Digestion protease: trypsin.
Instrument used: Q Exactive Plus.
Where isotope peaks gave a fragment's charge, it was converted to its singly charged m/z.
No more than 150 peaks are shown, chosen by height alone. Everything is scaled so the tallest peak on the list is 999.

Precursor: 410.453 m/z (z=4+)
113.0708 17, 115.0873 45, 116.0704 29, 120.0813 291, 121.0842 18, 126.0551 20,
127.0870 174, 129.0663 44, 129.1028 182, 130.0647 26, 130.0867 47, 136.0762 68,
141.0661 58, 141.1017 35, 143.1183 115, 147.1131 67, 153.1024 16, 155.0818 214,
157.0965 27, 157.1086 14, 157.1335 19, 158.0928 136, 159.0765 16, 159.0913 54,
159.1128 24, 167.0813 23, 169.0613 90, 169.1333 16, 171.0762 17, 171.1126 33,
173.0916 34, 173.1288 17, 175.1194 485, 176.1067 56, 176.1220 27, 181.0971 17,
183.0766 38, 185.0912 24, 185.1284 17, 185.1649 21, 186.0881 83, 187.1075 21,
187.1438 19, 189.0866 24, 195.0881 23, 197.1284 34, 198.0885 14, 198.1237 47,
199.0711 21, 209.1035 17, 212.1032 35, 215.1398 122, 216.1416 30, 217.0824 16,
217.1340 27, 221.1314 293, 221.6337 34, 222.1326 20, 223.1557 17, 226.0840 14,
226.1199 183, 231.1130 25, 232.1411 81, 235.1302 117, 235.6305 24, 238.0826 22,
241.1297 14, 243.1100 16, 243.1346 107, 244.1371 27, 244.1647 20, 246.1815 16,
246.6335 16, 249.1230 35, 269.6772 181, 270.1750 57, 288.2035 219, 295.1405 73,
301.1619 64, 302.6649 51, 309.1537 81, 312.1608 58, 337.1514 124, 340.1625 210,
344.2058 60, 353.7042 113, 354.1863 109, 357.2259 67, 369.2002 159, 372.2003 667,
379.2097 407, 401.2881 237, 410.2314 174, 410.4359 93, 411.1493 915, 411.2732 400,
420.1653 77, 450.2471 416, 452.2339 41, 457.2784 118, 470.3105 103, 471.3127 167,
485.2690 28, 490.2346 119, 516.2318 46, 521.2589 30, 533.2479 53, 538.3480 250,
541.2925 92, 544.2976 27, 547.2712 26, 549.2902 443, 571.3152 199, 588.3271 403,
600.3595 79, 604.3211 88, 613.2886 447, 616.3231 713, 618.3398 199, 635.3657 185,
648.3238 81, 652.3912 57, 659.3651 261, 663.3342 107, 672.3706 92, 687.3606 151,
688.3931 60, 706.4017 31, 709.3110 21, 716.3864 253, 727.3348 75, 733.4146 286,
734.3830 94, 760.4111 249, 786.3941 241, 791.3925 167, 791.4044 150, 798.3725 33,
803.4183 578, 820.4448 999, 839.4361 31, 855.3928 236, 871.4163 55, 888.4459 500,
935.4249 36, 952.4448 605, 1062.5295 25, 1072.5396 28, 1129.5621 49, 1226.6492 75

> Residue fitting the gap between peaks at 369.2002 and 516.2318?
Gap 147.0316: methionine (M) with oxidation, residue mass 147.0354.

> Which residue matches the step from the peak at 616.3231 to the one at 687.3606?
The step is 71.0375; alanine (A) has residue mass 71.0371 and matches it.

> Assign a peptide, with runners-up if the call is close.
RGGTPFAPGANPM[Oxidation]HGR, probability 0.99

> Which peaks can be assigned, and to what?
175.12 [y1]; 232.14 [y2]; 369.20 [y3]; 516.23 [y4]; 613.29 [y5]; 727.33 [y6]; 798.37 [y7]; 855.39 [y8]; 952.44 [y9]; 372.20 [b4]; 235.13 [b5++]; 616.32 [b6]; 687.36 [b7]; 157.11 [y1-H2O]; 158.09 [y1-NH3]; 549.29 [y5-CH4SO]; 663.33 [y6-CH4SO]; 791.39 [y8-CH4SO]; 888.45 [y9-CH4SO]; 935.42 [y9-NH3]; 354.19 [b4-H2O]; 344.21 [a4]; 588.33 [a6]; 659.37 [a7]; 226.12 [int(APG)]; 243.11 [int(GAN)]; 340.16 [int(PGAN)]; 120.08 [Imm-F]; 121.08 [Imm-F M+1]; 176.12 [y1 M+1]; 235.63 [b5++ M+1]

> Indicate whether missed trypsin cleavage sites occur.
No cut occurred after R1, so the count is 1.

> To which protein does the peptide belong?
Formate acetyltransferase (pflB, A0A4Q2E9X4), residues 629 to 644; it is shared, with other genes numbering 3.